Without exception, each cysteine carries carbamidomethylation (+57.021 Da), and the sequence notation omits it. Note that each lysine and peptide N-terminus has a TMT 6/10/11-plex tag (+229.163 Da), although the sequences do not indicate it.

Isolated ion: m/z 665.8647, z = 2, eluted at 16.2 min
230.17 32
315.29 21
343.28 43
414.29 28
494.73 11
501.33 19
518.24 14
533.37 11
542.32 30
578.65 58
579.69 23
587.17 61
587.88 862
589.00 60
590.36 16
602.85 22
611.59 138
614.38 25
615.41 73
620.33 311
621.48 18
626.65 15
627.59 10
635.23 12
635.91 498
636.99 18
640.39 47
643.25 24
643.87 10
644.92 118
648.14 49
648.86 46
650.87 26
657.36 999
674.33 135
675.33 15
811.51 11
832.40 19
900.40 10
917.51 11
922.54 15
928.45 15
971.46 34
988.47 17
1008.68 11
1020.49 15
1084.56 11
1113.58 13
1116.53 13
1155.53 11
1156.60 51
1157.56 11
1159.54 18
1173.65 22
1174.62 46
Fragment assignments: 674.33 y_6, 343.28 b_1, 414.29 b_2, 811.51 b_6, 1156.60 b_9, 971.46 y_9-NH3, 640.39 b_4-NH3, 315.29 a_1, 675.33 y_6 iso1, 1157.56 b_9 iso1
Ranking: {"IASRPGQCGR": "99%"}
Chemical formula: C51[13C]4H96N19[15N]O16S
Calculated monoisotopic mass: 1329.7138 Da
Error: +0.8 ppm
Intensity explained: 9%
Cleavages seen: 5 of 9
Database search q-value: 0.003
Neutral mass: 1329.715 Da
Termini: one end was not made by the enzyme

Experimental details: In terms of species, the sample is from Homo sapiens. Recorded for this sample: fraction: 18. Enzyme: trypsin. Tandem mass spectra were obtained on Orbitrap Fusion Lumos by means of CID fragmentation. Fragment masses are of low resolution, good to about 0.5 m/z.